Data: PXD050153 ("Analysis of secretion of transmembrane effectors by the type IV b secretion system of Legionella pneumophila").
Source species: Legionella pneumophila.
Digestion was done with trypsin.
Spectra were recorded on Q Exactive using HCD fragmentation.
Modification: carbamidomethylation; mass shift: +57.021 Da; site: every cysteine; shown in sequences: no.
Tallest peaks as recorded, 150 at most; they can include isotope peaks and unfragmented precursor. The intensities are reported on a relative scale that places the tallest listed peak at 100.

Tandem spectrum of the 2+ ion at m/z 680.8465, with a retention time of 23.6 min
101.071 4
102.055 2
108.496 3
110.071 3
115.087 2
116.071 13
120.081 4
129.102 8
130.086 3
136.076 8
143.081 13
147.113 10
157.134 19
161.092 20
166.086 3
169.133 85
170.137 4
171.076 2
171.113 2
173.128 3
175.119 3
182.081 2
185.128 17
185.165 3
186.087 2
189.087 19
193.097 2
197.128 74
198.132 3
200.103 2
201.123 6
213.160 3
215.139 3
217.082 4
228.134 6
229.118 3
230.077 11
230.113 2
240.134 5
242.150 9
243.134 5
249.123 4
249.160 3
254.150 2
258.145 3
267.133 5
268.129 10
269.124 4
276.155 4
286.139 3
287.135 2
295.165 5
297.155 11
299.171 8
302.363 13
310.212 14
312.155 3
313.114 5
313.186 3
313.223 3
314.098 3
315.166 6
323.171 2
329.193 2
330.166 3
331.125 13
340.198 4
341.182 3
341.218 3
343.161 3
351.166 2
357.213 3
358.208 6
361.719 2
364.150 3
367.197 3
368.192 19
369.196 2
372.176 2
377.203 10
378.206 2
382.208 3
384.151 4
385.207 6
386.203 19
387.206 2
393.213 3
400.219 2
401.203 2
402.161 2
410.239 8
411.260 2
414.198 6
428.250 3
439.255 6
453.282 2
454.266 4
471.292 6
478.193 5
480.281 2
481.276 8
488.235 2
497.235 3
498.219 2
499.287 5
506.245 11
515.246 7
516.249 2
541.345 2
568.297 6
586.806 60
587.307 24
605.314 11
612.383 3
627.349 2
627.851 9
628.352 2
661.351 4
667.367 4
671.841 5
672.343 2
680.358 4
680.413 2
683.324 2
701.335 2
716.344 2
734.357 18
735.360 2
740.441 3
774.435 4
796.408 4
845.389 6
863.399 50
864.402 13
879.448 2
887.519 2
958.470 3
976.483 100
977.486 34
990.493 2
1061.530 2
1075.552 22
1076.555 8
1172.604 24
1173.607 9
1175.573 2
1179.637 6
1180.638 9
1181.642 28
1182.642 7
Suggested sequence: STPVIEEVETEK (0.99)
Modified residues: none
Molecular formula: C58H97N13O24
Backbone bonds with an ion: 10 of 11
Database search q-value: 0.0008
Taxon: Legionella pneumophila
Measured neutral mass: 1359.678 Da
Residues the ladder does not order: S1-T2
Peaks accounted for: 147.113: y(1) +K, 276.155: y(2) +E, 377.203: y(3) +T, 506.245: y(4) +E, 605.314: y(5) +V, 734.357: y(6) +E, 863.399: y(7) +E, 976.483: y(8) +I, 1075.552: y(9) +V, 1172.604: y(10) +P, 586.806: y(10)++, 189.087: b(2) +ST, 286.139: b(3) +P, 385.207: b(4) +V, 129.102: y(1)-H2O, 130.086: y(1)-NH3, 488.235: y(4)-H2O, 716.344: y(6)-H2O, 845.389: y(7)-H2O, 958.470: y(8)-H2O, 171.076: b(2)-H2O, 268.129: b(3)-H2O, 367.197: b(4)-H2O, 480.281: b(5)-H2O, 161.092: a(2), 258.145: a(3), 357.213: a(4), 671.841: prec-H2O++, 310.212: PVI internal, 312.155: VET-H2O internal, 330.166: VET internal, 372.176: IEE internal, 411.260: TPVI internal, 439.255: PVIE internal, 568.297: PVIEE internal, 667.367: PVIEEV internal, 102.055: imm. E, 378.206: y(3) isotope, 587.307: y(10)++ isotope, 672.343: prec-H2O++ isotope, 735.360: y(6) isotope, 864.402: y(7) isotope, 977.486: y(8) isotope, 1076.555: y(9) isotope, 1173.607: y(10) isotope